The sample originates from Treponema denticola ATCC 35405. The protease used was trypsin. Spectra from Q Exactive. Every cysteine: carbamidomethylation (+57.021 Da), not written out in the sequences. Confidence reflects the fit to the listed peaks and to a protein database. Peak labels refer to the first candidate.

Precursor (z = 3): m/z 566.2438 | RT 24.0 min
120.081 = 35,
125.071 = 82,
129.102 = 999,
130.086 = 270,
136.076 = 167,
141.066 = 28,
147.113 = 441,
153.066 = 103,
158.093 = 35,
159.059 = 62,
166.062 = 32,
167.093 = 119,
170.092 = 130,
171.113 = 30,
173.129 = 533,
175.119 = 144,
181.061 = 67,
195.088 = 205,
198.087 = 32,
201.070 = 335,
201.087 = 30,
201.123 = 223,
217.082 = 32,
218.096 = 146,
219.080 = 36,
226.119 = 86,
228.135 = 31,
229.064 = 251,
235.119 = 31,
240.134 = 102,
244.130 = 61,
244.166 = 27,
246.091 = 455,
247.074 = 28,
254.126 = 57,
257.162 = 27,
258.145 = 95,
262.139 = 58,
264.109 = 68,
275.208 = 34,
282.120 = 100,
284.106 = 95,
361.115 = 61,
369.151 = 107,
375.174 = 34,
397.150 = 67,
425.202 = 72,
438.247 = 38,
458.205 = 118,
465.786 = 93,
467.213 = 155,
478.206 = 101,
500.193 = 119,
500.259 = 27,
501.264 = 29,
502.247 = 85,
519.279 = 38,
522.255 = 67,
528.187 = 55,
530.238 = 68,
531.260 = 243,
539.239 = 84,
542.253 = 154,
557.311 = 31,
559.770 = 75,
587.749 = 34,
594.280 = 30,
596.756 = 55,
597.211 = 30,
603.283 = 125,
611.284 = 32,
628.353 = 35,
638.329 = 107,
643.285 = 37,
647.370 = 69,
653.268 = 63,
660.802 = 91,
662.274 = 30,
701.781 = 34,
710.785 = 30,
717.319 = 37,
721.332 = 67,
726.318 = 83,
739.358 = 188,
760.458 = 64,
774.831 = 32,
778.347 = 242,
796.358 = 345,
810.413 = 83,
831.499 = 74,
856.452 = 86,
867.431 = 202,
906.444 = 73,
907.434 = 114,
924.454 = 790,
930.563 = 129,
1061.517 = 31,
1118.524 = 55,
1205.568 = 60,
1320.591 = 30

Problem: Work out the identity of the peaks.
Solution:
147.11 y1
262.14 y2
425.20 y3
638.33 y5
810.41 y7
867.43 y8
924.45 y9
1061.52 y10
531.26 y10^2
1118.52 y11
559.77 y11^2
1205.57 y12
603.28 y12^2
1320.59 y13
660.80 y13^2
726.32 y14^2
246.09 b2
129.10 y1-H2O
130.09 y1-NH3
244.13 y2-H2O
906.44 y9-H2O
907.43 y9-NH3
522.26 y10-H2O^2
594.28 y12-H2O^2
717.32 y14-H2O^2
774.83 y15-NH3^2
229.06 b2-NH3
218.10 a2
264.11 SGH-H2O internal
282.12 SGH internal
361.12 NMD internal
136.08 immonium Y

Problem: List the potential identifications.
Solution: MNMDSGHGGATGRYDK (99%)